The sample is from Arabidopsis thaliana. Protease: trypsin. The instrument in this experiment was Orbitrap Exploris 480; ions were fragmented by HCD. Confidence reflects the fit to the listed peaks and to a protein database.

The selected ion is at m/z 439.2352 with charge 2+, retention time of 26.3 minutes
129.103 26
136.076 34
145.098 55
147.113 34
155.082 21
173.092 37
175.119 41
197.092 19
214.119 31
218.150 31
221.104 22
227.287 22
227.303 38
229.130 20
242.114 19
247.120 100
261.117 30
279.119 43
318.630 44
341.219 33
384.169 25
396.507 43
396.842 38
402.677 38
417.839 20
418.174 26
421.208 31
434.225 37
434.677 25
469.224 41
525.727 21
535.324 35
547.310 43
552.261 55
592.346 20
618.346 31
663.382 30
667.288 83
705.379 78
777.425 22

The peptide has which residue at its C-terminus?
K (lysine).

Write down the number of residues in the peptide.
It has 9 residues.

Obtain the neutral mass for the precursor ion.
Mass (neutral) 876.456 Da, computed as (m/z − 1.00728) × 2.

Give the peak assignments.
{"y(1)": 147.113, "y(2)": 218.150, "y(4)": 434.225, "y(5)": 547.310, "y(6)": 618.346, "y(7)": 705.379, "b(2)": 173.092, "y(1)-H2O": 129.103, "b(2)-H2O": 155.082, "b(3)-H2O": 242.114, "a(2)": 145.098}

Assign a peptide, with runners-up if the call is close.
ATSALSEAK
How sure: confident, 99%

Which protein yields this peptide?
Expressed protein (At2g30930, O80858), residues 8 to 16; number of other genes with the same peptide: 2.

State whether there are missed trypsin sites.
Zero missed sites.

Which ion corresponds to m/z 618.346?
m/z 618.346 = y(6); the last 6 residues (ALSEAK), charge 1+.